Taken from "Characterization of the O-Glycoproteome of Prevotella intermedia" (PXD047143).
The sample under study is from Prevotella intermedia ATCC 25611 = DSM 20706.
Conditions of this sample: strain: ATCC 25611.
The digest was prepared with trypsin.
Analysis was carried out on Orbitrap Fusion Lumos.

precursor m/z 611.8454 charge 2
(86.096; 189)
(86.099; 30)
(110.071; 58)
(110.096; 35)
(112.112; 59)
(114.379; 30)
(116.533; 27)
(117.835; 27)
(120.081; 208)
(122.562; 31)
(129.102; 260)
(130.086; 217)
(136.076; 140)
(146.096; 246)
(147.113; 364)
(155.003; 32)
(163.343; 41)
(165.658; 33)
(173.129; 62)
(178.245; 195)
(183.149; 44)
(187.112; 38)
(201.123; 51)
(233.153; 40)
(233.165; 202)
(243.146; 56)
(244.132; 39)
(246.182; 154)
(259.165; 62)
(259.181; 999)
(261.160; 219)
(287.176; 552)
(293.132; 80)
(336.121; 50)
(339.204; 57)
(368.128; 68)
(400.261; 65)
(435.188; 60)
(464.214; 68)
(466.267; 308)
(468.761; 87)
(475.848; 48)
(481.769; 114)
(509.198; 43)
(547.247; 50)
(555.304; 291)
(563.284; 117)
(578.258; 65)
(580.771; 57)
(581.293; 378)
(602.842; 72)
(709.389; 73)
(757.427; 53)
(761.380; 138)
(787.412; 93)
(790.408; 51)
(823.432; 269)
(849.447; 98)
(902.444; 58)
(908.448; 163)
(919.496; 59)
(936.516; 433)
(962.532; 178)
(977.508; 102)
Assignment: (+26.02)-LFLNKDGYVK
Posterior probability: 45%
Assignments: y1 +K 147.113, y2 +V 246.182, y4 +GY 466.267, y5 +D 581.293, y6 +K 709.389, y7 +N 823.432, y8 +L 936.516, y8²⁺ 468.761, b2 +(+26.02)-LF 287.176, b3 +L 400.261, b6 +NKD 757.427, b8 +GY 977.508, y1-H2O 129.102, y1-NH3 130.086, y5-H2O 563.284, y8-NH3 919.496, a1 112.112, a2 259.181, prec-H2O²⁺ 602.842, internal FL-CO 233.165, internal NK 243.146, internal FL 261.160, internal DGY 336.121, internal DGYV 435.188, internal KDGY 464.214, Imm-L/I 86.096, Imm-F 120.081, Imm-Y 136.076